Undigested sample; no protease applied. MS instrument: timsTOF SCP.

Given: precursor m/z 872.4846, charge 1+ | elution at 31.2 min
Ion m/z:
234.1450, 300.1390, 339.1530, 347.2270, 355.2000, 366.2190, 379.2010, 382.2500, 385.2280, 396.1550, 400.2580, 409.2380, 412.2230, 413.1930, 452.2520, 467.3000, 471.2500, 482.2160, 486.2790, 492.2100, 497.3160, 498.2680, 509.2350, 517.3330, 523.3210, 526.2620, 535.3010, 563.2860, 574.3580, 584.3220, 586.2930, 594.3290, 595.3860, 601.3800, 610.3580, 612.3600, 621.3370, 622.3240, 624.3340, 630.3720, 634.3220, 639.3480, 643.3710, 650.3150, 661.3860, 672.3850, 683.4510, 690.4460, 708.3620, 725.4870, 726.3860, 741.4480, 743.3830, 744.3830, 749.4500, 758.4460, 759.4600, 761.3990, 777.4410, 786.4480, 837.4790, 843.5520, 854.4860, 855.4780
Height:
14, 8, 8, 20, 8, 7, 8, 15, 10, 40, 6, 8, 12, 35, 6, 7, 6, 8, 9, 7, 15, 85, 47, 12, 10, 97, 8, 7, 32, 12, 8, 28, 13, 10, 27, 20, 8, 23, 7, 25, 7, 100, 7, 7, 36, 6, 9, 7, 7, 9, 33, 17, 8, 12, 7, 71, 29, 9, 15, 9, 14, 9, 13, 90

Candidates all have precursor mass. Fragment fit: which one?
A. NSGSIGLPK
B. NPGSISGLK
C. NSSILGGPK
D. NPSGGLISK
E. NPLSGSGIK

Best fit: D

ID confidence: high
Interpreted peaks:
| m/z | ion |
|---|---|
| 639.3480 | b(7) |
| 526.2620 | b(6) |
| 855.4780 | p-NH3 |
| 498.2680 | a(6) |
| 758.4460 | y(8) |
| 509.2350 | b(6)-NH3 |
| 396.1550 | b(5)-NH3 |
| 661.3860 | y(7) |
| 726.3860 | b(8) |
| 574.3580 | y(6) |
| 759.4600 | y(8) iso1 |
| 622.3240 | b(7)-NH3 |
| 347.2270 | y(3) |
| 234.1450 | y(2) |
| 854.4860 | p-H2O |
| 412.2230 | internal-PSGGL |
| 517.3330 | y(5) |
| 621.3370 | b(7)-H2O |
| 643.3710 | y(7)-H2O |
| 708.3620 | b(8)-H2O |